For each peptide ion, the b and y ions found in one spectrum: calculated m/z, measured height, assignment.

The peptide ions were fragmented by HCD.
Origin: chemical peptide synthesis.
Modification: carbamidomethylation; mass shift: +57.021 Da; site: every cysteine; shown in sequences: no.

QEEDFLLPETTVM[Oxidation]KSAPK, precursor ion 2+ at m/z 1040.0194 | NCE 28
244.166 13 [y2], 258.108 8 [b2]
387.151 5 [b3], 502.178 6 [b4]
602.816 4 [y11++], 649.246 7 [b5]
677.365 4 [y6], 762.330 19 [b6]
875.415 16 [b7], 1204.624 100 [y11]
1317.708 26 [y12], 1430.792 9 [y13]
1577.861 4 [y14]

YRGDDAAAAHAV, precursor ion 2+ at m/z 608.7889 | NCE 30
118.086 3 [y1], 189.123 6 [y2]
326.182 26 [y3], 397.219 5 [y4]
410.683 8 [b8++], 514.731 100 [b10++]
550.249 56 [b11++], 607.247 14 [b5]
610.331 6 [y7], 749.321 8 [b7]
820.358 21 [b8], 891.396 97 [b9]
1028.454 5 [b10]

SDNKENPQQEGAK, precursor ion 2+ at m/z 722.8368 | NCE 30
147.113 8 [y1], 218.150 5 [y2]
275.171 25 [y3], 404.214 16 [y4]
445.204 10 [b4], 532.273 8 [y5]
564.786 26 [y10++], 574.247 30 [b5]
621.807 88 [y11++], 688.290 35 [b6]
757.384 100 [y7], 871.427 64 [y8]
1000.469 64 [y9]